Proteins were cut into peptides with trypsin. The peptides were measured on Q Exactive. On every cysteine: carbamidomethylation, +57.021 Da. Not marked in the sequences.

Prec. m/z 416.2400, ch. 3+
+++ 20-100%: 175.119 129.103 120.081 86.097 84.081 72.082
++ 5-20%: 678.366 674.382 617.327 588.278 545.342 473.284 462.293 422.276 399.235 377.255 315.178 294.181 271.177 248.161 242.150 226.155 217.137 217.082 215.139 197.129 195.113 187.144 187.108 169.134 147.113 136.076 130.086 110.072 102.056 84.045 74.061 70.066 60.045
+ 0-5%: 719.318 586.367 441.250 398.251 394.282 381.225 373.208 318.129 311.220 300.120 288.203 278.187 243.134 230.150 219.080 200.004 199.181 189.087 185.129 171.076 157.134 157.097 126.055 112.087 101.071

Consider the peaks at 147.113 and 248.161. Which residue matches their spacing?
With a residue mass of 101.048, threonine (T) matches the gap of 101.048.

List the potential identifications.
  KPPVFSETITK (prob. 99%)

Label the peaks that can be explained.
147.11 y1, 74.06 y1^2, 248.16 y2, 462.29 y4, 678.37 y6, 226.16 b2, 422.28 b4, 129.10 y1-H2O, 130.09 y1-NH3, 230.15 y2-H2O, 394.28 a4, 169.13 int. PV-CO, 187.14 int. TI-CO, 189.09 int. SE-CO, 195.11 int. PP, 197.13 int. PV, 215.14 int. TI, 217.08 int. SE, 294.18 int. PPV, 300.12 int. SET-H2O, 318.13 int. SET, 441.25 int. PPVF, 60.05 S immonium, 70.07 P immonium, 72.08 V immonium, 84.05 E-H2O immonium, 84.08 K-NH3 immonium, 86.10 L/I immonium, 102.06 E immonium, 120.08 F immonium

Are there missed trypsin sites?
No missed sites.